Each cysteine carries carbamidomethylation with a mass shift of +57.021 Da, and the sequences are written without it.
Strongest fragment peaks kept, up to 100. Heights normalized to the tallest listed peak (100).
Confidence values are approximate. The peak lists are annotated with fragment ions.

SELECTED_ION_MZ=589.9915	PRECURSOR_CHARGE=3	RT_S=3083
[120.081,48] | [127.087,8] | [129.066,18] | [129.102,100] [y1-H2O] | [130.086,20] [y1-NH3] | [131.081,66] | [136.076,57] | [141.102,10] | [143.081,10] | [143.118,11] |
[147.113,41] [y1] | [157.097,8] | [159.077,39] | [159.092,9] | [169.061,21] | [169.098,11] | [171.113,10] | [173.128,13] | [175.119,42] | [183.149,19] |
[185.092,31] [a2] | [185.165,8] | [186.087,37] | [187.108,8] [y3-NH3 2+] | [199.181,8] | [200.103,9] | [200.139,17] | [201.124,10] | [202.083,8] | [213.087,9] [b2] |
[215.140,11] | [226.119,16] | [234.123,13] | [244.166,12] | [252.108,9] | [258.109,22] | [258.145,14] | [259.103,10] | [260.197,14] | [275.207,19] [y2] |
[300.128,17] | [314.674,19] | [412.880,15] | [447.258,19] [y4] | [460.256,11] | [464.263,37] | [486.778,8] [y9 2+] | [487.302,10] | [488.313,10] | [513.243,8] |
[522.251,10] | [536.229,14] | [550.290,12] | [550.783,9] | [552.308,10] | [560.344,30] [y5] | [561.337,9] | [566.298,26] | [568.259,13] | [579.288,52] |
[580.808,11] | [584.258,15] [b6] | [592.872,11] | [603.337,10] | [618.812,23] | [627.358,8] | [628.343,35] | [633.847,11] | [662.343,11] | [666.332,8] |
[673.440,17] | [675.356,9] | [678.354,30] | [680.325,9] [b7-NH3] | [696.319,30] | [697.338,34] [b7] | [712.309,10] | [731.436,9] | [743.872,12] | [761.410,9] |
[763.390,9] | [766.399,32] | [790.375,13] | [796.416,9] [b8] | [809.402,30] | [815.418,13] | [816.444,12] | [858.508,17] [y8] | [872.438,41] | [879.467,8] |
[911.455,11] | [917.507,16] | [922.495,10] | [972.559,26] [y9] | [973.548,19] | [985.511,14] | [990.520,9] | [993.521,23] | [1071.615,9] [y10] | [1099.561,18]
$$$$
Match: DPNSGILVNGQIIGDKK
Match probability: 99%
Runners-up: n/a
Modified residues: none | Precursor error: +0.0 ppm | Explained intensity: 22% | Cleavages seen: 9 of 16 | Precursor neutral mass: 1766.953 Da
Likely also present: GQNIYDVELK, charge 2, m/z 589.81; its peaks: 186.087 b2 | 260.197 y2 | 300.128 b3 | 603.337 y5 | 766.399 y6 | 790.375 b7 | 993.521 y8

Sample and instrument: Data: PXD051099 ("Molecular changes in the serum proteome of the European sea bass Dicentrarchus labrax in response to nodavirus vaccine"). The sample was prepared from Dicentrarchus labrax. The sample: material: blood serum. Digestion protease: trypsin. Data were collected on Orbitrap Exploris 480.